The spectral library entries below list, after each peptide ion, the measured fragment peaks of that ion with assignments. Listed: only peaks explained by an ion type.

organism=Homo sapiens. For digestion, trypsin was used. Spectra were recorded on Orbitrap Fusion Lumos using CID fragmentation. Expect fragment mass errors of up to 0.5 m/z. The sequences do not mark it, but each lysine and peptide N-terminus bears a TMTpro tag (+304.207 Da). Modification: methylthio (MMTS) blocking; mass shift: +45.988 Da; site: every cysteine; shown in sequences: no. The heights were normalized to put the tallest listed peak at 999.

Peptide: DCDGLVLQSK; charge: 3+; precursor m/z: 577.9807
333.81	105	y3²⁺
390.44	241	y4²⁺
427.86	136	b5²⁺
439.94	64	y5²⁺
451.35	866	y1
452.30	101	y1 isotope
477.35	855	b6²⁺
520.33	76	y2-H2O
533.92	967	b7²⁺
538.38	790	y2
539.39	107	y2 isotope
572.06	262	parent-H2O³⁺
597.97	109	b8²⁺
632.31	139	b9-H2O²⁺
641.54	999	b9²⁺
666.43	350	y3
667.38	77	y3 isotope
741.38	26	b4
761.49	33	y4-H2O
779.51	77	y4
780.55	27	y4 isotope
854.39	276	b5
855.34	72	b5 isotope
953.45	523	b6
954.46	201	b6 isotope
1066.54	117	b7
1067.50	53	b7 isotope
Conf.: 0.99

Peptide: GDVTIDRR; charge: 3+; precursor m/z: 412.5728
166.14	585	y2²⁺
175.08	67	y1
280.14	24	y4²⁺
331.18	125	y2
380.24	999	y6²⁺
406.60	156	parent-H2O³⁺
477.30	719	b2
478.23	72	b2 isotope
576.24	79	b3
659.38	25	b4-H2O
677.31	28	b4
905.50	280	b6
906.42	51	b6 isotope
Conf.: 0.99

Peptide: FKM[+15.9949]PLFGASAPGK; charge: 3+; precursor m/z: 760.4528
451.33	134	y1
508.30	55	y2
605.41	999	y3
606.40	247	y3 isotope
621.56	247	b5²⁺
676.46	107	y4
763.54	58	y5
802.67	293	b9²⁺
829.25	463	b10-H2O²⁺
838.16	712	b10²⁺
891.54	140	y7
892.47	55	y7 isotope
1038.54	69	y8
Conf.: 0.99

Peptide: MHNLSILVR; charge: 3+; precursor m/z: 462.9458
287.33	188	b2²⁺
344.31	999	b3²⁺
400.91	703	b4²⁺
435.40	246	b5-H2O²⁺
500.34	144	y4
501.31	66	y4 isotope
587.37	562	y5
588.34	279	y5 isotope
700.47	135	y6
Conf.: 0.99

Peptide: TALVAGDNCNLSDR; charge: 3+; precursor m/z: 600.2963
290.12	127	y2
345.32	569	b4²⁺
377.16	354	y3
477.20	123	b2
490.30	240	y4
520.41	294	y9²⁺
555.73	584	y10²⁺
572.36	141	b3-H2O
590.38	586	b3
604.31	178	y5
655.37	93	b10²⁺
689.46	984	b4
690.42	127	b4 isotope
711.99	999	b11²⁺
753.25	338	y6
754.40	117	y6 isotope
755.42	282	b12²⁺
760.45	301	b5
867.40	164	y7
1039.37	324	y9
1040.38	188	y9 isotope
Conf.: 0.99

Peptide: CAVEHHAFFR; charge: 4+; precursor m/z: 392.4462
175.15	51	y1
305.23	358	y2-NH3
348.30	610	y8³⁺
407.85	341	y6²⁺
454.22	420	b1
469.31	85	y3
472.40	999	y7²⁺
521.77	441	y8²⁺
525.28	711	b2
526.25	100	b2 isotope
540.29	55	y4
557.44	209	y9²⁺
624.34	95	b3
677.34	93	y5
678.26	36	y5 isotope
Conf.: 0.99